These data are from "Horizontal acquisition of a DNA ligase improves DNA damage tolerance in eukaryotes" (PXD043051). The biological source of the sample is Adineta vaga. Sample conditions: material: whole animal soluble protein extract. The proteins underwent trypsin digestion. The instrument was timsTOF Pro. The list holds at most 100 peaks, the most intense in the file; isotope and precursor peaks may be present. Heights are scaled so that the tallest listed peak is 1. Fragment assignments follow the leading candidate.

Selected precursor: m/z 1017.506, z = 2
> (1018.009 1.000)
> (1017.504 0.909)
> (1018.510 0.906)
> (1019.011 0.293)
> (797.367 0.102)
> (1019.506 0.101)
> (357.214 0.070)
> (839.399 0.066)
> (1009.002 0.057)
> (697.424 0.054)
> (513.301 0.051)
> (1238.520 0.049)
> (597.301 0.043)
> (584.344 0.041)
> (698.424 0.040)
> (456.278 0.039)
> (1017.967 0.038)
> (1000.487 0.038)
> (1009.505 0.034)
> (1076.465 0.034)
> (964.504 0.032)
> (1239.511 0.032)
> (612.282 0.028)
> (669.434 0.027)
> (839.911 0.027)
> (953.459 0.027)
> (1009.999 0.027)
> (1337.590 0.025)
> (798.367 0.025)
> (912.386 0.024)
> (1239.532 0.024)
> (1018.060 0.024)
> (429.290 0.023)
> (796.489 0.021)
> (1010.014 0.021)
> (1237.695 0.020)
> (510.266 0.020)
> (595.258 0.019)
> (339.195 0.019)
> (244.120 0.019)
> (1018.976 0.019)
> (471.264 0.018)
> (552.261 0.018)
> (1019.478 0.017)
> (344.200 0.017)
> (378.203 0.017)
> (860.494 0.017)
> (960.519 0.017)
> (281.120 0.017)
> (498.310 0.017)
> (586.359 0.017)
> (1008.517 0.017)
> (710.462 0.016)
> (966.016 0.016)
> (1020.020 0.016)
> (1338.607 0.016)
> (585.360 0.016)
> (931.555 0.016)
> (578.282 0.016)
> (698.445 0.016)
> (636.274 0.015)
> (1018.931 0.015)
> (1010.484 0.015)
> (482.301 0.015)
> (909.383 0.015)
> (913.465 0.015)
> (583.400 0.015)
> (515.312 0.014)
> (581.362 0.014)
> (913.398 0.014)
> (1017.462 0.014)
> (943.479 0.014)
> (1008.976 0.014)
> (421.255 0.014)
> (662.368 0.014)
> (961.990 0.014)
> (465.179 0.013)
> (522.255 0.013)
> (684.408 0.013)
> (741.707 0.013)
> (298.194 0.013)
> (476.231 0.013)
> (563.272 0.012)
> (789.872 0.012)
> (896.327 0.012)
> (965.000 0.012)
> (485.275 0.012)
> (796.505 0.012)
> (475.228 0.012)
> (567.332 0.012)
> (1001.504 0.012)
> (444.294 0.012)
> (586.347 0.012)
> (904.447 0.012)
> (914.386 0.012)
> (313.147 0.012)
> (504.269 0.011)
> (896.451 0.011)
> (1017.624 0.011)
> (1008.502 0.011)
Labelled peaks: b3 (357.214), y4 (475.228), b6 (584.344), y5-NH3 (595.258), y5 (612.282), a7 (669.434), b7 (697.424), b7 iso1 (698.424), b8 (796.489), y7 (797.367), y7 iso1 (798.367), y15++ (839.399), y8 (912.386), p-H2O++ (1008.502), p-NH3++ (1009.002), p-NH3++ iso1 (1009.505), p-NH3++ iso2 (1009.999), p-NH3++ iso2 (1010.014), p++ (1017.504), p++ iso1 (1018.009), p++ iso2 (1018.510), p++ iso3 (1019.011), y10 (1238.520), y10 iso1 (1239.532), y11 (1337.590)
Ranking:
* EKVLGGIVYYDGQHNDAR - 0.70
Measured neutral mass: 2032.997 Da